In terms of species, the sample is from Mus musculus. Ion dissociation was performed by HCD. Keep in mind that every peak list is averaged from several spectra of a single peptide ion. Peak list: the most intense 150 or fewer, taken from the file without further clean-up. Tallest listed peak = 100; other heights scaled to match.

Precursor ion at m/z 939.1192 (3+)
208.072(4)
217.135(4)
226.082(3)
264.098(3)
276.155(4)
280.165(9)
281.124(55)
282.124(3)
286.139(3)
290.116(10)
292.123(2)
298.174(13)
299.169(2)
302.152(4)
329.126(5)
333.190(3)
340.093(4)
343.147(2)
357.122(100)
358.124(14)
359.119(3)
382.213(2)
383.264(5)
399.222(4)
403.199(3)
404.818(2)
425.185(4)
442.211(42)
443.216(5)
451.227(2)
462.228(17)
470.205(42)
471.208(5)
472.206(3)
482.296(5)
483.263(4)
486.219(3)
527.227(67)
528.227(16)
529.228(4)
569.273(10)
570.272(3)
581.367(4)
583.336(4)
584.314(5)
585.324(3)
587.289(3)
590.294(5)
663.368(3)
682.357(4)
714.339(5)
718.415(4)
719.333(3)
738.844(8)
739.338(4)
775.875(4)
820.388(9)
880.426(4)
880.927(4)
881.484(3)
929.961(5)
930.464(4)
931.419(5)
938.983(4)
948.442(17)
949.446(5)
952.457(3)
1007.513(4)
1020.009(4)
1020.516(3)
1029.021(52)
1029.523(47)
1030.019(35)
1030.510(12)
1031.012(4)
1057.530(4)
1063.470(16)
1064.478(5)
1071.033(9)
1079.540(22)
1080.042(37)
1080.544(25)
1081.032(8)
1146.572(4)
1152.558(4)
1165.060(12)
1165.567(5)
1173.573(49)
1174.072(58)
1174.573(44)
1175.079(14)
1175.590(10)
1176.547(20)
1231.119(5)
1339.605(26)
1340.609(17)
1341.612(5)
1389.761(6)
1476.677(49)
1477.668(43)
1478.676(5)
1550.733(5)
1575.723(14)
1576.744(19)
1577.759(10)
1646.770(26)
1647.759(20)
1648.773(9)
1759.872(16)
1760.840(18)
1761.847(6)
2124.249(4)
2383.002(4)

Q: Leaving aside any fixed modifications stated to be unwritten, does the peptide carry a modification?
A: Yes, it carries cyclisation to pyroglutamate on Q1.

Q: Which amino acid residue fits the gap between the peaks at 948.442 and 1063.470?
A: The match is aspartate (D): gap 115.028, residue mass 115.027.

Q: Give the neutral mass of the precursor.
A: The m/z less the proton mass (1.00728), all multiplied by 3, is 2814.336 Da.

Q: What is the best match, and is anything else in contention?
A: Q[-17.0265]NMIGMTPTVIAVHYLDQTEQWEK (prob. 0.99)

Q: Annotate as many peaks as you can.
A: 276.155 y2+; 462.228 y3+; 590.294 y4+; 719.333 y5+; 820.388 y6+; 948.442 y7+; 1063.470 y8+; 1176.547 y9+; 1339.605 y10+; 1575.723 y12+; 1646.770 y13+; 1759.872 y14+; 880.426 y14++; 929.961 y15++; 1029.021 y17++; 1079.540 y18++; 1173.573 y20++; 226.082 b2+; 357.122 b3+; 470.205 b4+; 527.227 b5+; 931.419 y7-NH3+; 1020.009 y17-H2O++; 1071.033 y18-NH3++; 1165.060 y20-NH3++; 208.072 b2-H2O+; 340.093 b3-NH3+; 1152.558 b11-NH3+; 329.126 a3+; 442.211 a4+; 280.165 internal-PTV-H2O; 290.116 internal-GMT; 298.174 internal-PTV; 302.152 internal-MIG; 383.264 internal-VIAV; 399.222 internal-TPTV; 403.199 internal-IGMT; 482.296 internal-PTVIA; 581.367 internal-PTVIAV; 358.124 b3+ isotope; 443.216 a4+ isotope; 471.208 b4+ isotope; 472.206 b4+ 2nd isotope; 528.227 b5+ isotope; 529.228 b5+ 2nd isotope; 880.927 y14++ isotope; 930.464 y15++ isotope; 949.446 y7+ isotope; 1020.516 y17-H2O++ isotope; 1029.523 y17++ isotope; 1030.019 y17++ 2nd isotope; 1030.510 y17++ 3rd isotope; 1064.478 y8+ isotope; 1080.042 y18++ isotope; 1080.544 y18++ 2nd isotope; 1081.032 y18++ 3rd isotope; 1165.567 y20-NH3++ isotope; 1174.072 y20++ isotope; 1174.573 y20++ 2nd isotope; 1175.079 y20++ 3rd isotope; 1340.609 y10+ isotope; 1341.612 y10+ 2nd isotope; 1576.744 y12+ isotope; 1577.759 y12+ 2nd isotope; 1647.759 y13+ isotope; 1648.773 y13+ 2nd isotope